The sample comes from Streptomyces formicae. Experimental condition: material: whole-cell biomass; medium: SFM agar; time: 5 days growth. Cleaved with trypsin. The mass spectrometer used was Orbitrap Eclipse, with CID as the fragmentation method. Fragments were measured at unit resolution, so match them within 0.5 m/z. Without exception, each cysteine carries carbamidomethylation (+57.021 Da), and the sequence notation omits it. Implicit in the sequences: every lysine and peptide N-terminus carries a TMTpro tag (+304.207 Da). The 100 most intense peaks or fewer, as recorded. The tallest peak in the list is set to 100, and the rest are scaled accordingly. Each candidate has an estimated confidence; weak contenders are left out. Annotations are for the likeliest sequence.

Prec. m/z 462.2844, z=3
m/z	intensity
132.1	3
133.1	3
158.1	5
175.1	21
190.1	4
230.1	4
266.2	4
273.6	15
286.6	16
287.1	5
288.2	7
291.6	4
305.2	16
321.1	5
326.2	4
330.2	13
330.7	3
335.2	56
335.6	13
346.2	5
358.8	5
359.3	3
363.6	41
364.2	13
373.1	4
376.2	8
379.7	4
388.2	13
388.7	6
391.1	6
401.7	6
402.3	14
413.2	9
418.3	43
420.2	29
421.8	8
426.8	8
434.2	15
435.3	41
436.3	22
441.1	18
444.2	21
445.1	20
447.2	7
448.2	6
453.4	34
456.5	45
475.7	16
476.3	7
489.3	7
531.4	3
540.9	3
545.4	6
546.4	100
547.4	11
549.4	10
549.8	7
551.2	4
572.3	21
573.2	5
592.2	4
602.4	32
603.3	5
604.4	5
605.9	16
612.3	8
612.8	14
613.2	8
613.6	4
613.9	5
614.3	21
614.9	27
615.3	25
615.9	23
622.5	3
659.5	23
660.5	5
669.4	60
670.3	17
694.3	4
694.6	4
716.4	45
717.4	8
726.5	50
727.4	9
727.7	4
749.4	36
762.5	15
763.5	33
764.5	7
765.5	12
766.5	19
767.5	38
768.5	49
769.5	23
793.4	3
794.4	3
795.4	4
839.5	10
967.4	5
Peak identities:
175.1	y1
286.6	y4++
288.2	y2
335.2	y5++
358.8	b4++
363.6	y6++
418.3	b1
420.2	y7++
435.3	y3
456.5	parent-H2O+++
546.4	b2
547.4	b2 M+1
549.4	b7++
572.3	y4
573.2	y4 M+1
605.9	b8++
659.5	b3
660.5	b3 M+1
669.4	y5
670.3	y5 M+1
716.4	b4
717.4	b4 M+1
726.5	y6
727.4	y6 M+1
839.5	y7
Proposed sequence: LQLGPHFLR
Confidence: 0.99
Modifications: only the fixed ones
Calculated monoisotopic mass: 1383.8311 Da
Share of listed intensity explained: 45%
Backbone bonds with an ion: 8 of 8
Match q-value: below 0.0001
From protein: Transcriptional regulator, TetR family (KY5_4078c, A0A291QC63)
Position in protein: 118-126
Neutral mass: 1383.831 Da